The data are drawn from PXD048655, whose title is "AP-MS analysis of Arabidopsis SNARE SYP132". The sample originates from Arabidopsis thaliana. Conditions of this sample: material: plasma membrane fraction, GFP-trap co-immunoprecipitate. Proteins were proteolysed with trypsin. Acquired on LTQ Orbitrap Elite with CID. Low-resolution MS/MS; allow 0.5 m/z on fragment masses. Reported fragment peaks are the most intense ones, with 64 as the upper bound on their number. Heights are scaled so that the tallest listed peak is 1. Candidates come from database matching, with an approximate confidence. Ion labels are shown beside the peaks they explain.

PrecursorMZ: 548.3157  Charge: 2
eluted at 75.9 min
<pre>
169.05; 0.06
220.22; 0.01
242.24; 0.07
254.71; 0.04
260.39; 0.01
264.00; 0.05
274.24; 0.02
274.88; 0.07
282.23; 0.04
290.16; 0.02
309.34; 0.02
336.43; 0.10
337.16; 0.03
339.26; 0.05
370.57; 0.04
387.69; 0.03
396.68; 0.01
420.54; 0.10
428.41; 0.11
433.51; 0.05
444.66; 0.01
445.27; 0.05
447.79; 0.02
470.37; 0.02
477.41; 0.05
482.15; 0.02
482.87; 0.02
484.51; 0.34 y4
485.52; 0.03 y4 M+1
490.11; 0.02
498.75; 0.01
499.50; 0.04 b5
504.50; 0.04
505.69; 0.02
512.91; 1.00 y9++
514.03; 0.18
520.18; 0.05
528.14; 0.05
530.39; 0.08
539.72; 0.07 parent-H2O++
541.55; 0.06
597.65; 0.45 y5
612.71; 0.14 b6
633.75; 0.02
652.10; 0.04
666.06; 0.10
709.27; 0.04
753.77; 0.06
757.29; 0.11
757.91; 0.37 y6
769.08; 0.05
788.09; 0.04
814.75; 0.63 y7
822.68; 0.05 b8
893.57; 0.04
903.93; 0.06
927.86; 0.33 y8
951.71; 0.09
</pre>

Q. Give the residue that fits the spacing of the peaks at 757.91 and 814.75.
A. That is a gap of 56.84, so it matches glycine (G) (residue mass 57.02).

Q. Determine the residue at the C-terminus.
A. Arginine (R)

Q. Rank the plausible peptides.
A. APLGC[Carbamidomethyl]LPIVR (confidence 0.90)

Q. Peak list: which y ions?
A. y4, y5, y6, y7, y8 and y9.

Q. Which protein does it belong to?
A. GDSL esterase/lipase ESM1 (ESM1, Q9LJG3), residues 211 to 220 (other genes whose proteins hold it: 10).

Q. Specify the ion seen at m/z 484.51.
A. m/z 484.51 is y4: the last 4 residues (PIVR), charge 1+.

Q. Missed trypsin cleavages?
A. No, none.